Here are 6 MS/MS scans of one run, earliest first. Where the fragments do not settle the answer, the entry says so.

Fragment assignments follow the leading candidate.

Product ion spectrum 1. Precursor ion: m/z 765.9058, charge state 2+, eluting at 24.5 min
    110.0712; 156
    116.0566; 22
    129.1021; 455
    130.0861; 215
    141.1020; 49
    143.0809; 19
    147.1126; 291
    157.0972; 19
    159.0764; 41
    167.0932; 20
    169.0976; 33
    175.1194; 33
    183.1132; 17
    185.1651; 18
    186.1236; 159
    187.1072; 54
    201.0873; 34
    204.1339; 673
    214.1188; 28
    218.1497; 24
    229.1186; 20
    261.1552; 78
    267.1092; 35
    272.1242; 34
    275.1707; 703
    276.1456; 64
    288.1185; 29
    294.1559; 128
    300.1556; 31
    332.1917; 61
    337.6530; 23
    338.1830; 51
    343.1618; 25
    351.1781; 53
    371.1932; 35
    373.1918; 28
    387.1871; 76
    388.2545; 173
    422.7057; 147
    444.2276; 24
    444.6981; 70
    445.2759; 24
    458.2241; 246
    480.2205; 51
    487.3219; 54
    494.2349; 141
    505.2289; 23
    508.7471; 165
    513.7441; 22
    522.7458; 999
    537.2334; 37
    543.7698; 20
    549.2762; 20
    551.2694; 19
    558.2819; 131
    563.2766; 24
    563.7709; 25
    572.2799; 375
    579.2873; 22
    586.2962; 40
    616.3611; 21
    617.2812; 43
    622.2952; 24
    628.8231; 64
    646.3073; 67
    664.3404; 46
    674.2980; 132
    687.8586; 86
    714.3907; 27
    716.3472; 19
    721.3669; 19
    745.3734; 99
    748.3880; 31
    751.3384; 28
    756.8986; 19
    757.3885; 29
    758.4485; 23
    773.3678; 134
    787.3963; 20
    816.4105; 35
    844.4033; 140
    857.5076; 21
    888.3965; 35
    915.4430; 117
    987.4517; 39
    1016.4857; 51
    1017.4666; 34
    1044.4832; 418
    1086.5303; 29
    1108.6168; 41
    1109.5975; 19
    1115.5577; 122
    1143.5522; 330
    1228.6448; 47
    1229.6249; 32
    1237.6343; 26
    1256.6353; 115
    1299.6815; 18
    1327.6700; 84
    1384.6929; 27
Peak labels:
147.1126: y1
204.1339: y2
275.1707: y3
388.2545: y4
487.3219: y5
616.3611: y6
857.5076: y9
1108.6168: y11
687.8586: y13²⁺
157.0972: b2
294.1559: b3
480.2205: b5
674.2980: b6
773.3678: b7
387.1871: b7²⁺
844.4033: b8
422.7057: b8²⁺
915.4430: b9
458.2241: b9²⁺
1044.4832: b10
522.7458: b10²⁺
1143.5522: b11
572.2799: b11²⁺
1256.6353: b12
628.8231: b12²⁺
1327.6700: b13
664.3404: b13²⁺
1384.6929: b14
130.0861: y1-NH3
186.1236: y2-H2O
187.1072: y2-NH3
276.1456: b3-H2O
513.7441: b10-H2O²⁺
563.2766: b11-H2O²⁺
129.1021: a2
646.3073: a6
745.3734: a7
816.4105: a8
1016.4857: a10
1115.5577: a11
1228.6448: a12
1299.6815: a13
756.8986: prec-H2O²⁺
757.3885: prec-NH3²⁺
143.0809: AA internal
201.0873: AE internal
229.1186: EV internal
267.1092: HE internal
272.1242: AAE internal
300.1556: AEV internal
351.1781: GH(+57.02)V internal
371.1932: VAAE internal
110.0712: H immonium
Ranking:
1) GVHEGH(+57.02)VAAEVIAGK: moderate, 70%
2) something else: very weak, 30%

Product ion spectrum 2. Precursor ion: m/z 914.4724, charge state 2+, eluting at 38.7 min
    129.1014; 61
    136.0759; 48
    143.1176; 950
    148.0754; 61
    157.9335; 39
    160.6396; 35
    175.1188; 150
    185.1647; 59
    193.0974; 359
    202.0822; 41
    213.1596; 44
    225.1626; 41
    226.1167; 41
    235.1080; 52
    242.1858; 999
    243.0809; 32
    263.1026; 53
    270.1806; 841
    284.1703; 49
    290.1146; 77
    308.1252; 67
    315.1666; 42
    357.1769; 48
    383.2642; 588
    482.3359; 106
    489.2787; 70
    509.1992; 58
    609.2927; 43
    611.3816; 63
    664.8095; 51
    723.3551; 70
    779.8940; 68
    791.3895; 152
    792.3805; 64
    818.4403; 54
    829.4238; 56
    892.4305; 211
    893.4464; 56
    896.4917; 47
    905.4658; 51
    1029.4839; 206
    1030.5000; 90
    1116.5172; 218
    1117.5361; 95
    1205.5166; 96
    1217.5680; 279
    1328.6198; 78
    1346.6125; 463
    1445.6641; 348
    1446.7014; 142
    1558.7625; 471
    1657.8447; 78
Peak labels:
175.1188: y1
489.2787: y5
791.3895: y8
892.4305: y9
1029.4839: y10
1116.5172: y11
1217.5680: y12
609.2927: y12²⁺
1346.6125: y13
1445.6641: y14
723.3551: y14²⁺
1558.7625: y15
779.8940: y15²⁺
1657.8447: y16
829.4238: y16²⁺
270.1806: b2
383.2642: b3
482.3359: b4
611.3816: b5
1328.6198: y13-H2O
664.8095: y13-H2O²⁺
143.1176: a1
242.1858: a2
905.4658: prec-H2O²⁺
185.1647: VL-CO internal
213.1596: VL internal
315.1666: GSVA internal
Ranking:
1) (+57.02)-IVLVETSHTGNMGSVAR: strong, 85%
2) something else: very weak, 15%
Matched intensity: 79%

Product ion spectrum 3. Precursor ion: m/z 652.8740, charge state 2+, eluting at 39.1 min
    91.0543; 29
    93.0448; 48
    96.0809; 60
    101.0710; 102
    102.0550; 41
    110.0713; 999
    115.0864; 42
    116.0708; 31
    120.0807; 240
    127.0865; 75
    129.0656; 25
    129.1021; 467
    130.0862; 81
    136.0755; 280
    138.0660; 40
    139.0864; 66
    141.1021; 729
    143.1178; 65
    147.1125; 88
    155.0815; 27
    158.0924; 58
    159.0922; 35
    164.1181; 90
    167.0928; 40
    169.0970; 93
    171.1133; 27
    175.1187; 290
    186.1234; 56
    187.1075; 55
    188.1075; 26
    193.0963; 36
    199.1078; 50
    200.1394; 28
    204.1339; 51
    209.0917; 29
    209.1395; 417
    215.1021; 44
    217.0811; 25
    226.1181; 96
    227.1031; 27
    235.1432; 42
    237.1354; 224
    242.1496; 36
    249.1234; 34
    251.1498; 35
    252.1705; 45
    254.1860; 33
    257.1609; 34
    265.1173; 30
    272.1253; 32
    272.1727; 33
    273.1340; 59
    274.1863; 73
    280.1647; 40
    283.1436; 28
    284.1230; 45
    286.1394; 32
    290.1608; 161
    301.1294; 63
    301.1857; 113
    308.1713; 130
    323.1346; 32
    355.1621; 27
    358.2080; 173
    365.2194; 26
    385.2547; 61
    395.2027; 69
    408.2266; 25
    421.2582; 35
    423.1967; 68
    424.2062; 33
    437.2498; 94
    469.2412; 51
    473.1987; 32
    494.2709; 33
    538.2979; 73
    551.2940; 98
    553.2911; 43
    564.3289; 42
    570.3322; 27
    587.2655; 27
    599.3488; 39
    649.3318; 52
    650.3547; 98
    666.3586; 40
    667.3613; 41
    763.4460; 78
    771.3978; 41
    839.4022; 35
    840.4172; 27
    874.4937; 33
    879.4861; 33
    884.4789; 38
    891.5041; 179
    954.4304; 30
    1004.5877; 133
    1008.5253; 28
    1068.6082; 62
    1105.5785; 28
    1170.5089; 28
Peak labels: no assignments
Ranking: no reliable match

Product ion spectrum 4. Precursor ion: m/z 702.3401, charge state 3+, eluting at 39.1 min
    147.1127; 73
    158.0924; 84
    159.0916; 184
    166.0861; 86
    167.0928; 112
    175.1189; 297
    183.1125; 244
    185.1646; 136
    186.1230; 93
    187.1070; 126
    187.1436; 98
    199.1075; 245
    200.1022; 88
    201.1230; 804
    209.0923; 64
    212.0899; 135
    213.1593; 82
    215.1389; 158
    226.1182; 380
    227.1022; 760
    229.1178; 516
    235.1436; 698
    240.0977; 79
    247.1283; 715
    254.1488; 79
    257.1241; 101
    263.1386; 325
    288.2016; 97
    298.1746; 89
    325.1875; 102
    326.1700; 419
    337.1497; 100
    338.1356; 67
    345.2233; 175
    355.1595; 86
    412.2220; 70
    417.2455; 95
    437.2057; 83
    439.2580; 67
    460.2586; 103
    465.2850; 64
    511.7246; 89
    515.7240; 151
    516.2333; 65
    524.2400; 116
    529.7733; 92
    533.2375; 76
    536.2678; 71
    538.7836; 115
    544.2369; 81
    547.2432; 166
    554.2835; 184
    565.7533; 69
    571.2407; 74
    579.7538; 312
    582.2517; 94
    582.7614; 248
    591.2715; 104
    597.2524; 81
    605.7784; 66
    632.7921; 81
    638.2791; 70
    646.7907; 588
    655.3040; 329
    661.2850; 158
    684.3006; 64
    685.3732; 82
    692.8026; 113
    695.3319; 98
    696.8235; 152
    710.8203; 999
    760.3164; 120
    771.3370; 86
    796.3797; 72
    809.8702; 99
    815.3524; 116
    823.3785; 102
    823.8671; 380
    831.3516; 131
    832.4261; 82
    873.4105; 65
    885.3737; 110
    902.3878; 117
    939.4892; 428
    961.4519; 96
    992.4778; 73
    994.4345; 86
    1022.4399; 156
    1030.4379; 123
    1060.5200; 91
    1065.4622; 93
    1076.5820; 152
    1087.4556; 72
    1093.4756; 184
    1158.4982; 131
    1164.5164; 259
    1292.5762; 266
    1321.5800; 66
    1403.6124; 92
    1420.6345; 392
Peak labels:
247.1283: y2
685.3732: y6
263.1386: b2
771.3370: b7
1022.4399: b9
511.7246: b9²⁺
1093.4756: b10
547.2432: b10²⁺
1164.5164: b11
582.7614: b11²⁺
1292.5762: b12
646.7907: b12²⁺
1420.6345: b13
710.8203: b13²⁺
823.8671: b15²⁺
229.1178: y2-H2O
638.2791: b12-NH3²⁺
1403.6124: b13-NH3
815.3524: b15-NH3²⁺
235.1436: a2
326.1700: PQ(+0.98)V internal
355.1595: QPQ(+0.98) internal
554.2835: PQ(+0.98)VLD internal
Ranking:
1) VYAGNEHNHAAQQPQ(+0.98)VLDI: strong, 95%
Matched intensity: 40%

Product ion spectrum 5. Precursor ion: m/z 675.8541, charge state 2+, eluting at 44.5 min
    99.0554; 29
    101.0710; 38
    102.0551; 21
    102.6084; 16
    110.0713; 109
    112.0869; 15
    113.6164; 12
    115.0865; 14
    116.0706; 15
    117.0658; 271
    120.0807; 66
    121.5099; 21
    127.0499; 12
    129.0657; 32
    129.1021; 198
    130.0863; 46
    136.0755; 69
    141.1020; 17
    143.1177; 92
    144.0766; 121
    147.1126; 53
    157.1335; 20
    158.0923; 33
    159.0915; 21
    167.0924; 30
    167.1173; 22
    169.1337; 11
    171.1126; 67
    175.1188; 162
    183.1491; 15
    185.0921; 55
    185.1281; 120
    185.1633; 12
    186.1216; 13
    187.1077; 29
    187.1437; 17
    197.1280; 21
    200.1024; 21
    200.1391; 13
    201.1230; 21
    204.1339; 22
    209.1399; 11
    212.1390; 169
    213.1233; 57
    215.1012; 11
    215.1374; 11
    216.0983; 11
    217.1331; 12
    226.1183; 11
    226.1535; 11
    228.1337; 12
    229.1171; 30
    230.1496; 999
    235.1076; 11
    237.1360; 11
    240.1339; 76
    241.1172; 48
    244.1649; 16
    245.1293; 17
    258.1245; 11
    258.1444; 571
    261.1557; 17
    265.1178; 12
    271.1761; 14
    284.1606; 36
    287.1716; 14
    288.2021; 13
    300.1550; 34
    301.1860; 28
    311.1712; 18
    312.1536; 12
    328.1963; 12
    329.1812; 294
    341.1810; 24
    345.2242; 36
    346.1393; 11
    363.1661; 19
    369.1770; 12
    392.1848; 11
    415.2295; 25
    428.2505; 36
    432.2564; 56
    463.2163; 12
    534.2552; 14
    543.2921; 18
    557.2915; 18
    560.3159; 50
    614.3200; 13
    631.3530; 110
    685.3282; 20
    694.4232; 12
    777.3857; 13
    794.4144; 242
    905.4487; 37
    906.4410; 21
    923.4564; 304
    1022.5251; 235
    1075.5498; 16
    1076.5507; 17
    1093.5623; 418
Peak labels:
175.1188: y1
288.2021: y2
345.2242: y3
432.2564: y4
560.3159: y5
631.3530: y6
794.4144: y7
923.4564: y8
1022.5251: y9
1093.5623: y10
258.1444: b2
329.1812: b3
428.2505: b4
557.2915: b5
158.0923: y1-NH3
271.1761: y2-NH3
328.1963: y3-NH3
415.2295: y4-NH3
543.2921: y5-NH3
614.3200: y6-NH3
777.3857: y7-NH3
905.4487: y8-H2O
1075.5498: y10-H2O
240.1339: b2-H2O
311.1712: b3-H2O
117.0658: a1
230.1496: a2
301.1860: a3
143.1177: AV-CO internal
157.1335: LA-CO internal
171.1126: AV internal
185.1281: LA internal
200.1024: AQ internal
201.1230: VE-CO internal
216.0983: QS internal
229.1171: VE internal
235.1076: YA internal
300.1550: AVE internal
363.1661: YAQ internal
463.2163: AVEY internal
101.0710: Q immonium
102.0551: E immonium
112.0869: R-NH3 immonium
136.0755: Y immonium
1076.5507: y10-H2O 13C
Ranking:
1) (+57.02)-SLAVEYAQSGIR: weak, 50%
2) something else: weak, 50%

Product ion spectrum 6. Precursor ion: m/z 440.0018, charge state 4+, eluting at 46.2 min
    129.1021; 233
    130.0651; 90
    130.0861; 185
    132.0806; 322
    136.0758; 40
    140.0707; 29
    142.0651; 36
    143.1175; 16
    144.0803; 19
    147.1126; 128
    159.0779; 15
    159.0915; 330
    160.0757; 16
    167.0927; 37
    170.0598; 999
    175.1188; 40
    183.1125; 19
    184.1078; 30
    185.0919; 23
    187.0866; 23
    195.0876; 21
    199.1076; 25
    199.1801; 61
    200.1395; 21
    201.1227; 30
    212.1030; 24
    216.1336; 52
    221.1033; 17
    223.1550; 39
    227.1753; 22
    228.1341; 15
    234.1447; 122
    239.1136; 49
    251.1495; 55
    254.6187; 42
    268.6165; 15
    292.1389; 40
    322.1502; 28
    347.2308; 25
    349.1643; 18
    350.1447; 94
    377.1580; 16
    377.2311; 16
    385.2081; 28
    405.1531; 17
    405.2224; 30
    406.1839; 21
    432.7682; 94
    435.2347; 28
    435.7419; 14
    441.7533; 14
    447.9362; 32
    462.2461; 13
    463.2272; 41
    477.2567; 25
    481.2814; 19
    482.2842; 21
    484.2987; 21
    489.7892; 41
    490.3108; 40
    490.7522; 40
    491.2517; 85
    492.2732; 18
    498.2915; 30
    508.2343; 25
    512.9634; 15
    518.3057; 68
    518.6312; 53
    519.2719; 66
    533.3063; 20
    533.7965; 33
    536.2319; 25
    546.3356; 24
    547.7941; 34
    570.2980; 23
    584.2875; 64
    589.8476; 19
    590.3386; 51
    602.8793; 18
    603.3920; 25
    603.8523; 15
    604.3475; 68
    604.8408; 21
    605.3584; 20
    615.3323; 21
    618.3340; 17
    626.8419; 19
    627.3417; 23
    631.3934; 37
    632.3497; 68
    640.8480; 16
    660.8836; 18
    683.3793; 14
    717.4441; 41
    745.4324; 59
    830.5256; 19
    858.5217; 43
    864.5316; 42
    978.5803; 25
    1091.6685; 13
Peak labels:
147.1126: y1
234.1447: y2
347.2308: y3
864.5316: y7
432.7682: y7²⁺
978.5803: y8
489.7892: y8²⁺
1091.6685: y9
546.3356: y9²⁺
602.8793: y10²⁺
447.9362: y11³⁺
129.1021: y1-H2O
130.0861: y1-NH3
216.1336: y2-H2O
481.2814: y8-NH3²⁺
536.2319: b4-NH3
268.6165: b4-NH3²⁺
584.2875: b9-NH3²⁺
435.7419: prec-NH3⁴⁺
405.2224: PH(+57.02)I internal
406.1839: NPH(+57.02) internal
518.3057: PH(+57.02)II internal
519.2719: INPH(+57.02) internal
631.3934: PH(+57.02)IIL internal
159.0915: W immonium
Ranking:
1) WQTHLINPH(+57.02)IILSK: moderate, 70%
2) something else: very weak, 30%

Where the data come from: Material from Escherichia coli was analysed. Proteolytic enzyme: trypsin. Acquisition details: instrument Q Exactive, fragmentation HCD.